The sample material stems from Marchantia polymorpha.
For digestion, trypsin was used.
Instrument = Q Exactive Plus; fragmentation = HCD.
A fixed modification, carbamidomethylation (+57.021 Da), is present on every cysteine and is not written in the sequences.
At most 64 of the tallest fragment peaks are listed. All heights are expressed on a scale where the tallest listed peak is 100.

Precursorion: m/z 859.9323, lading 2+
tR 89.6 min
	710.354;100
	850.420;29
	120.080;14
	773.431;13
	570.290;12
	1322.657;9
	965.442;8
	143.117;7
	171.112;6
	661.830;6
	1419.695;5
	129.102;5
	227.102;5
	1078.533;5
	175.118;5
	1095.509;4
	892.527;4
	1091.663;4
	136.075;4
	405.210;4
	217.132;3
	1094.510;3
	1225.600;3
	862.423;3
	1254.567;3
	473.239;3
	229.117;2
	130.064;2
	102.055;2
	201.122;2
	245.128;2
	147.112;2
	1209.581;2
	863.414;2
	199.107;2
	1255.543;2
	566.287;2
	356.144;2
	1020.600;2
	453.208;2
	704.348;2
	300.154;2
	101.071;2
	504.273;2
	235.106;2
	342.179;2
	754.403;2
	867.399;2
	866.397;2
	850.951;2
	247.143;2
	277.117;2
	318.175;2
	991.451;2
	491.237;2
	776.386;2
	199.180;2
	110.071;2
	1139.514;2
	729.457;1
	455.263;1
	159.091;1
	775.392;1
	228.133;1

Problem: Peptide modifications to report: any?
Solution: No modification to report.

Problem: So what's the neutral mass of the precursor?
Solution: Mass (neutral) 1717.850 Da, computed as (m/z − 1.00728) × 2.

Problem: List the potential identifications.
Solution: GLEPPFLDPVYANMR (99%)

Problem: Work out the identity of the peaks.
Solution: 102.06: Imm-E | 120.08: Imm-F | 136.08: Imm-Y | 143.12: a2+ | 171.11: b2+ | 175.12: y1+ | 199.11: internal EP-CO | 201.12: internal LD-CO | 217.13: internal PF-CO | 227.10: internal EP | 229.12: internal LD | 235.11: internal YA | 245.13: internal PF | 300.15: b3+ | 342.18: internal PPF | 455.26: internal PPFL | 473.24: internal PFLD | 491.24: y4+ | 570.29: internal PPFLD | 661.83: y11++ | 710.35: y12++ | 754.40: b7+ | 850.42: y7+ | 965.44: y8+ | 1078.53: y9+ | 1225.60: y10+ | 1322.66: y11+ | 1419.70: y12+
Apparently also in the isolation window: THVDLGQDLDLLDFESAAEVSGNK (3+), giving 147.11: y1+ | 318.18: y3+ | 405.21: y4+ | 453.21: b4+ | 504.27: y5+ | 566.29: b5+ | 775.39: y8+ | 862.42: y9+ | 866.40: b8+ | 1094.51: b10+